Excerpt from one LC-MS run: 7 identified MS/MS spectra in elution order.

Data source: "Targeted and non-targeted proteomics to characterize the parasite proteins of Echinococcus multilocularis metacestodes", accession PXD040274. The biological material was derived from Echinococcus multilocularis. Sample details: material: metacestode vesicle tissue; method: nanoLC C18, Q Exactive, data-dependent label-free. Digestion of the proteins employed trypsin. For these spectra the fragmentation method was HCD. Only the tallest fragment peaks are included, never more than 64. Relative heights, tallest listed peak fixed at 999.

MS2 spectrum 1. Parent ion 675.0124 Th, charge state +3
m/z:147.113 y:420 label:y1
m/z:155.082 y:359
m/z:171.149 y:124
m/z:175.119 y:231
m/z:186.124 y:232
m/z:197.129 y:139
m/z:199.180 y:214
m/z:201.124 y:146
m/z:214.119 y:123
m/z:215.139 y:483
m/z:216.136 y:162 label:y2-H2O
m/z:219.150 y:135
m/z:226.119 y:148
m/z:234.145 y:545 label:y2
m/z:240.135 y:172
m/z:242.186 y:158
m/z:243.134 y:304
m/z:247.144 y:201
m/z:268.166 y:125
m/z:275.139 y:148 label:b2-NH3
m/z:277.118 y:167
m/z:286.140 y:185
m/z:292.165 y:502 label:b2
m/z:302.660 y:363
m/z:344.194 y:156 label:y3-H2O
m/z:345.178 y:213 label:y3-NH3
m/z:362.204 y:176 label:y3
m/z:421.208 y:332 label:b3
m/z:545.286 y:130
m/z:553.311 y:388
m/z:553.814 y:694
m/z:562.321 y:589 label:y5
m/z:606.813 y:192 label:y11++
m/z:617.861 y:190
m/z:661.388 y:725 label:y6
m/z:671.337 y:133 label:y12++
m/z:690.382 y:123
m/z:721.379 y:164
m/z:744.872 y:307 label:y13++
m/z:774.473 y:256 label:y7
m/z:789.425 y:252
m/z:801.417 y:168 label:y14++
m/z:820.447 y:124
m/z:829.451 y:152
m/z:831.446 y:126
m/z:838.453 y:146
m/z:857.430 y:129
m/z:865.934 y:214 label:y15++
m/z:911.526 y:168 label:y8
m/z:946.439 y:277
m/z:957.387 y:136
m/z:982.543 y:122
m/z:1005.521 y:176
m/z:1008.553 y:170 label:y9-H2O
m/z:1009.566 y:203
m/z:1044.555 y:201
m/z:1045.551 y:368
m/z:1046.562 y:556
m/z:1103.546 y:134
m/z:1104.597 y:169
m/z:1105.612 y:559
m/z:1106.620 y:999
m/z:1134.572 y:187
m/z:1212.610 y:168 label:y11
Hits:
1. YKELFEGEDHIVSLQSK as its M+1 isotope, 99%
Taxon: Echinococcus multilocularis
Residues whose order the peaks leave open: Y1-K2, G7-D9, S13-L14

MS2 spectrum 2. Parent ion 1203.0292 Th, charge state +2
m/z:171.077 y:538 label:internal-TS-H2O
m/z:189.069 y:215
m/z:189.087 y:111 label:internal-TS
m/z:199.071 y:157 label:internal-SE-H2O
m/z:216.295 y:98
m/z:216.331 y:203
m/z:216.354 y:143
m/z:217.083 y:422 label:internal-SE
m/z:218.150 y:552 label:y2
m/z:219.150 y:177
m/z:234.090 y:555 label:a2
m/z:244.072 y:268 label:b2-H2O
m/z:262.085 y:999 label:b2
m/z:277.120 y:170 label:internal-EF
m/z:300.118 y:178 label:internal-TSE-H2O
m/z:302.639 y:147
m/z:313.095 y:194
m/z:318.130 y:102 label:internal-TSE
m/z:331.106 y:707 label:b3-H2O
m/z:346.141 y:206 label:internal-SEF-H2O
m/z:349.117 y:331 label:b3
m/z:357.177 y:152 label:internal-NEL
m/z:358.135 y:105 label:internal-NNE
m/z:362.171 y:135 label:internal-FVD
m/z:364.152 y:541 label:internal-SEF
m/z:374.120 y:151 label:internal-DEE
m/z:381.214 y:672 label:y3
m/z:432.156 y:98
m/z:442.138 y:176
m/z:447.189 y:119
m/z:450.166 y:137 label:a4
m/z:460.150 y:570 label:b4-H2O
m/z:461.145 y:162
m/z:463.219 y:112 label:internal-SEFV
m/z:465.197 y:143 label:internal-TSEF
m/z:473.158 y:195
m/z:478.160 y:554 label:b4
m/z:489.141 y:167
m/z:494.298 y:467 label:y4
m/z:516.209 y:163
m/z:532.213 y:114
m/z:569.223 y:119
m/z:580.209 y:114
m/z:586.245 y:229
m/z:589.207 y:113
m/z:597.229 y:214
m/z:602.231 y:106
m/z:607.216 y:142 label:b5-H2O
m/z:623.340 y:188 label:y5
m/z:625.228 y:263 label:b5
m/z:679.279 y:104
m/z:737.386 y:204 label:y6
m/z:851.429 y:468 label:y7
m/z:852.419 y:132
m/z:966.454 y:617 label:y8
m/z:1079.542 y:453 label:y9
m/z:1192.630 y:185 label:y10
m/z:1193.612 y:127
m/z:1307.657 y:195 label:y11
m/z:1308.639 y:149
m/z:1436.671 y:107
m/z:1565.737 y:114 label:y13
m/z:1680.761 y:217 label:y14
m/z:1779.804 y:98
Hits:
1. C[+57.0215]TSEFVDEEDLLDNNELYAK as its M+1 isotope, 99%
Taxon: Echinococcus multilocularis
Residues whose order the peaks leave open: C1-T2, A19-K20

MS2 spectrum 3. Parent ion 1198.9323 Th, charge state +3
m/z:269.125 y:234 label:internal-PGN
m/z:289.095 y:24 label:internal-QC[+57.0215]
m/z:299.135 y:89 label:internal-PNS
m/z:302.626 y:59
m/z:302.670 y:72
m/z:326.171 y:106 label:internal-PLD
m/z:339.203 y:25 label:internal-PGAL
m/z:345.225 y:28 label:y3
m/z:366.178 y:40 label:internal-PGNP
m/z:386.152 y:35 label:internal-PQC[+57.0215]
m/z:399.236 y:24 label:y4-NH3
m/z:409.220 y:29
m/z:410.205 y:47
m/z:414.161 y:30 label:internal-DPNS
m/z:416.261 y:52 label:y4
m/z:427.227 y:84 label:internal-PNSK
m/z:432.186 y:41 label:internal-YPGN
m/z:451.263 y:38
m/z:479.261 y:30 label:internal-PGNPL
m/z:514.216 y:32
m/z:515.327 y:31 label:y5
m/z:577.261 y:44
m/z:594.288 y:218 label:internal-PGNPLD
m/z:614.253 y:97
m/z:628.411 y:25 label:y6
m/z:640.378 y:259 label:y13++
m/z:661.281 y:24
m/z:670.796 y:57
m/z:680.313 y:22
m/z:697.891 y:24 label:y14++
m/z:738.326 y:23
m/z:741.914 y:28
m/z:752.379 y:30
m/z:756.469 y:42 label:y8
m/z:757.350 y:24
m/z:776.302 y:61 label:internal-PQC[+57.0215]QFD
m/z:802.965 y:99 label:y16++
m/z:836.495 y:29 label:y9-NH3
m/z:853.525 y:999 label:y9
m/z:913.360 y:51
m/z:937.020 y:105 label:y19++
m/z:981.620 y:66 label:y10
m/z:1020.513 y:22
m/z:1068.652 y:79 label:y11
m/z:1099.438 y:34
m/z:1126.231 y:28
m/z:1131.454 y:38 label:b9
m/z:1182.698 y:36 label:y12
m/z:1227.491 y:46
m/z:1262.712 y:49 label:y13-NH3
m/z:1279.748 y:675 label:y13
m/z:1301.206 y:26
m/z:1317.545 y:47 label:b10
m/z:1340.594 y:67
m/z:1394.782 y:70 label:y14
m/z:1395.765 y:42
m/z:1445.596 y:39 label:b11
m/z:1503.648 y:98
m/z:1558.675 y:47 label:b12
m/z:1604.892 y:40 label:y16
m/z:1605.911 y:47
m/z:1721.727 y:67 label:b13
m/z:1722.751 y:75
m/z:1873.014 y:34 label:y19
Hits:
1. AFPQC[+57.0215]QFDHWQLYPGNPLDPNSKPGALVAGIR as its M+1 isotope, 99%
Taxon: Echinococcus multilocularis
Residues whose order the peaks leave open: A1-H9, P14-N16, P17-L18, G25-A26, G30-R32

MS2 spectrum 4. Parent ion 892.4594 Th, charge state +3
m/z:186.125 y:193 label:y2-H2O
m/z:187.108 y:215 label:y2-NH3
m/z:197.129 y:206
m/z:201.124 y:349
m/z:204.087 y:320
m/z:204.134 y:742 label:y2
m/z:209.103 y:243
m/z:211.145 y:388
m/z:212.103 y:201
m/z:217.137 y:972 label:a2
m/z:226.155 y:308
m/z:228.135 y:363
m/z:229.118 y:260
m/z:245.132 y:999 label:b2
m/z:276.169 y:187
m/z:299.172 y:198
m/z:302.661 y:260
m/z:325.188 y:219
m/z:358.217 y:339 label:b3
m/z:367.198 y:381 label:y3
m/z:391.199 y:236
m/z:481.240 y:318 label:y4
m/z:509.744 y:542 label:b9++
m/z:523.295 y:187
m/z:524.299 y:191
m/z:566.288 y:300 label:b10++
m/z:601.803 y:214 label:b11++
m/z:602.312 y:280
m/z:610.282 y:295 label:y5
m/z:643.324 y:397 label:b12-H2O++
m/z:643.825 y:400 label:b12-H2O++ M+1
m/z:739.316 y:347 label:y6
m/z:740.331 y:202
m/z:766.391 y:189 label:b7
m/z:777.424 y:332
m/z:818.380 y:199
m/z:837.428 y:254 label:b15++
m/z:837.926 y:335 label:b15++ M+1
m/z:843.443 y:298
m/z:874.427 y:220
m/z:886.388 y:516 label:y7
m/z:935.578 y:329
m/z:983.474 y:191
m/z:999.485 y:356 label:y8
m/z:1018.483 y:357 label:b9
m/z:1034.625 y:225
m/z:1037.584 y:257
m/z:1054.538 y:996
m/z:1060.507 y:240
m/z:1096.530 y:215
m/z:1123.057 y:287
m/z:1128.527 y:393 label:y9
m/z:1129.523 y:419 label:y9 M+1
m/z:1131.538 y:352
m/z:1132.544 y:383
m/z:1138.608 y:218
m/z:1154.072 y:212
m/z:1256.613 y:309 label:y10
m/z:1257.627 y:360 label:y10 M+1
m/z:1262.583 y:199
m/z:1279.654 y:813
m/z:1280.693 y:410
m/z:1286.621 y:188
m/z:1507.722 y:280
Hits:
1. IMLAHAEHDLATLKELFEENYGK as its M+3 isotope, 99%
Taxon: Echinococcus multilocularis
Residues whose order the peaks leave open: I1-M2, A4-E7, H8-D9, T12-L13, G22-K23

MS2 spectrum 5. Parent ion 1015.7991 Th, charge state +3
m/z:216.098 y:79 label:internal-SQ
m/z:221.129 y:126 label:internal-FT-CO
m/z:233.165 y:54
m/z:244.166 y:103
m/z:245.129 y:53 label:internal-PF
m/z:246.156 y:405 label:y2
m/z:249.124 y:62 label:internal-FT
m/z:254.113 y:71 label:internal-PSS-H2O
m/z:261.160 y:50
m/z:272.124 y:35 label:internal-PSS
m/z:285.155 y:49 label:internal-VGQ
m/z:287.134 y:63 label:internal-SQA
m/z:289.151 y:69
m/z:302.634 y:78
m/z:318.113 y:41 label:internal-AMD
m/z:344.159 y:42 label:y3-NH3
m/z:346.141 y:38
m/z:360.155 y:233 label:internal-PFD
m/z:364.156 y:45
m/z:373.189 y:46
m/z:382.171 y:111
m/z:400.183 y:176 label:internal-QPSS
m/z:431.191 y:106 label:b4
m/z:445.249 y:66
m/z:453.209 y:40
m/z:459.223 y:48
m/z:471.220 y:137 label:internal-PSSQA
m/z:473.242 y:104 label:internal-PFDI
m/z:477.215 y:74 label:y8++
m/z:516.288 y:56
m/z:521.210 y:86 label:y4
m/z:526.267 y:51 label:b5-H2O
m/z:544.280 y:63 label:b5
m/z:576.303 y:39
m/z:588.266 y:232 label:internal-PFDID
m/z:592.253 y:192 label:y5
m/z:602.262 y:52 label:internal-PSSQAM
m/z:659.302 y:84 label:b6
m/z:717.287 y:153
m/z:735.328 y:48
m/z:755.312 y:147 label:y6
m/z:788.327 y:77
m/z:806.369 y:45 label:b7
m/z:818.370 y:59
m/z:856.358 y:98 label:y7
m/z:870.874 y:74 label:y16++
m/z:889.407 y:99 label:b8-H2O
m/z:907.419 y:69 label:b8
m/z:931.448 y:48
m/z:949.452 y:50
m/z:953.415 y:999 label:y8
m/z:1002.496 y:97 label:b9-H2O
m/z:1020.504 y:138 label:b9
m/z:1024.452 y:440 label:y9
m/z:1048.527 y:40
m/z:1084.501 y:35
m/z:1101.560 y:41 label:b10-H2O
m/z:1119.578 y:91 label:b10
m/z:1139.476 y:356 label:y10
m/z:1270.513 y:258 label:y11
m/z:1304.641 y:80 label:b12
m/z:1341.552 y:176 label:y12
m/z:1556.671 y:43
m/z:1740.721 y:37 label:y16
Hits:
1. APFDIDFTLVGQPSSQAMDAPTYAC[+57.0215]DAR as its M+1 isotope, 99%
Taxon: Echinococcus multilocularis
Residues whose order the peaks leave open: A1-D4, G11-Q12, P13-Q16, C25-D26, A27-R28

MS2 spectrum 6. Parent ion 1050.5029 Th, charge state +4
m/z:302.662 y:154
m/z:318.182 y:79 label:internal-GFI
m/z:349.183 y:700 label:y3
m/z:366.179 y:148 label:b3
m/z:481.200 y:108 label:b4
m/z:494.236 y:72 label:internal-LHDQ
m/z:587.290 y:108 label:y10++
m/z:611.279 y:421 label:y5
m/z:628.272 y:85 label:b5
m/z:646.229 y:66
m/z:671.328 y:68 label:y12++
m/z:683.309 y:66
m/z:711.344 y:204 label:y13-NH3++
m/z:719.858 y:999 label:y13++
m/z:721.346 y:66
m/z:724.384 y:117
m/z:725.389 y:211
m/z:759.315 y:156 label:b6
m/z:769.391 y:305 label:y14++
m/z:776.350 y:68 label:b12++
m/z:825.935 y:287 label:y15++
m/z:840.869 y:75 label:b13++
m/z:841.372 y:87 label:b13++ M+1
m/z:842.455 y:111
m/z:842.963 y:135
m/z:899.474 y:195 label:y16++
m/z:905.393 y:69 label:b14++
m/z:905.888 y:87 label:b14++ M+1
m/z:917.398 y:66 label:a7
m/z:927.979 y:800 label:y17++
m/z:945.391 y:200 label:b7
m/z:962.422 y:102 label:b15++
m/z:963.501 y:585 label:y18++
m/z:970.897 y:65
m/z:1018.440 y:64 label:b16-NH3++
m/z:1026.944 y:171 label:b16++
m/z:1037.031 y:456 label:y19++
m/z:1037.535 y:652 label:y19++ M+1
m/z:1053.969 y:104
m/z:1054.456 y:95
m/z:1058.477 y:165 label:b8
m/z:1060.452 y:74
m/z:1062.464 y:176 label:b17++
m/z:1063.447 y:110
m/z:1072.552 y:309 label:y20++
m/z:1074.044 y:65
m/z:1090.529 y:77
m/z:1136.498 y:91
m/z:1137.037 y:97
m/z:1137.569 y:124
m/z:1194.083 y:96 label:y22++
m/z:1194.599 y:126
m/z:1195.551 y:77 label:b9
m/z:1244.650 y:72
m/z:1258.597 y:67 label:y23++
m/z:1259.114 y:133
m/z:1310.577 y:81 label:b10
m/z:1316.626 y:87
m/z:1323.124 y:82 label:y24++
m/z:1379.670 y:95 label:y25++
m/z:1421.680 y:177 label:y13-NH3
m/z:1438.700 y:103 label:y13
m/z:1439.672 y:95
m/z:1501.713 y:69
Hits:
1. IHDDFMWLHDQLEENEAFAGFIVPPAPPRPDFDSSR as its M+3 isotope, 99%
Taxon: Echinococcus multilocularis
Residues whose order the peaks leave open: I1-D3, P25-A26, P27-D31, F32-D33, S34-R36

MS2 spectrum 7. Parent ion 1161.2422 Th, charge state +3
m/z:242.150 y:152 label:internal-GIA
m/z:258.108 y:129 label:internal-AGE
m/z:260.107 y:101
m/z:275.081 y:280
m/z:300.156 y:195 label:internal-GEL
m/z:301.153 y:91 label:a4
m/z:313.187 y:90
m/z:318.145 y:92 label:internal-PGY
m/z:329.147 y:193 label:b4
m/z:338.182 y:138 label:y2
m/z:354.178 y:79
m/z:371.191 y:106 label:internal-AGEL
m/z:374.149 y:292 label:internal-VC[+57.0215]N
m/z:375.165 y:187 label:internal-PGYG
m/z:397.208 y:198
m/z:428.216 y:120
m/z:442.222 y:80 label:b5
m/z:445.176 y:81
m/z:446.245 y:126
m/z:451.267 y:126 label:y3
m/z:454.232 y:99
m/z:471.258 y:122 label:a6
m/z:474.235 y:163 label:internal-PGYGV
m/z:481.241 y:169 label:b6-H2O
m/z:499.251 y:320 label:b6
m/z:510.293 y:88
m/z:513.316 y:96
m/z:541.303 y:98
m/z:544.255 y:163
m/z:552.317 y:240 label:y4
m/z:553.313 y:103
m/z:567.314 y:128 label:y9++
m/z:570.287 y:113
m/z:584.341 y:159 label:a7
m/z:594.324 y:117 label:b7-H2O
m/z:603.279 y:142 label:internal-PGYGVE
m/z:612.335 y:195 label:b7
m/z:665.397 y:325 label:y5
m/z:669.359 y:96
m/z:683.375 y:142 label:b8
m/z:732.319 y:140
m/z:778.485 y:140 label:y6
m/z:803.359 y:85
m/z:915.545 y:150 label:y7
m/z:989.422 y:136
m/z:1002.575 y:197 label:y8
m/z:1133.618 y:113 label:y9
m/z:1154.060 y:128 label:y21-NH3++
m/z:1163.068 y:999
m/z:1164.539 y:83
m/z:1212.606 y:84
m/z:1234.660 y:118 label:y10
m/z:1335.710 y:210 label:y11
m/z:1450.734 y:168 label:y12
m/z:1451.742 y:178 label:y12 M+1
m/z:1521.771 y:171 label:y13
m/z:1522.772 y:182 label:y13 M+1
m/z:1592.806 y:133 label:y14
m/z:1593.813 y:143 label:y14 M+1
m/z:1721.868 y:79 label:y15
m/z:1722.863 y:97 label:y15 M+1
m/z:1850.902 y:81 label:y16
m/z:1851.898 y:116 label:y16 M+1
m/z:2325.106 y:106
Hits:
1. AAGELGIAVC[+57.0215]NVPGYGVEEAADTTMSHILTLYR as its M+3 isotope, 95%
Taxon: Echinococcus multilocularis
Residues whose order the peaks leave open: A1-E4, V9-V17, Y32-R33